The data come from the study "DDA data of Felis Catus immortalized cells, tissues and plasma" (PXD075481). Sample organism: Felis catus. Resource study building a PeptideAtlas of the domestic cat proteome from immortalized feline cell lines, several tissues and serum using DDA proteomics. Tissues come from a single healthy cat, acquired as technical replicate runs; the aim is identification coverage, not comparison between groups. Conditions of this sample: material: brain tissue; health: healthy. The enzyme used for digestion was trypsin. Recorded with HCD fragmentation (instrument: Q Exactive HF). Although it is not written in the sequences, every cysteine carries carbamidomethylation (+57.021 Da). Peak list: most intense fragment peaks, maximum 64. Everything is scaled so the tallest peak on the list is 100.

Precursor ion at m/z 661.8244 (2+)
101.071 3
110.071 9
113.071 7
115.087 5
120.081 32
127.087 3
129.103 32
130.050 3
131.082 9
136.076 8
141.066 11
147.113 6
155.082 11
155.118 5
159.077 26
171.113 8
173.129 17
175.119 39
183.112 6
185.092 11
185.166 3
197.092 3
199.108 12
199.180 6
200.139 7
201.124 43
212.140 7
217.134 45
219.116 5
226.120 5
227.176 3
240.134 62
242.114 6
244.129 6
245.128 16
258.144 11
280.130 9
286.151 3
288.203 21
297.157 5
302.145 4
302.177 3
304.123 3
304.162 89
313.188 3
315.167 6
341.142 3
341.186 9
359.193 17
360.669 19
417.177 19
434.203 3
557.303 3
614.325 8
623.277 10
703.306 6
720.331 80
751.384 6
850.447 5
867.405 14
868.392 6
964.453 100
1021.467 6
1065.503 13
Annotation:
y1 +R 175.119
y2 +E 304.162
y5 +GFD 623.277
y6 +P 720.331
y6++ 360.669
y7 +F 867.405
y7++ 434.203
y8 +P 964.453
y9 +T 1065.503
b2 +GT 159.077
b3 +V 258.144
b4 +T 359.193
y2-H2O 286.151
y6-NH3 703.306
b2-H2O 141.066
b3-H2O 240.134
b4-H2O 341.186
a2 131.082
int(PG-CO) 127.087
int(PG) 155.082
int(TP-CO) 171.113
int(TV-CO) 173.129
int(TV-H2O) 183.112
int(TP) 199.108
int(TV) 201.124
int(PF-CO) 217.134
int(PF) 245.128
int(PGFD) 417.177
immonium F 120.081
Sequence: GTVTPFPGFDER
Estimated probability: 99%
Modified residues: none | Formula: C60H87N15O19 | Calculated monoisotopic mass: 1321.6303 Da | Matched intensity: 76% | Cleavages seen: 8 of 11 | Organism: Felis catus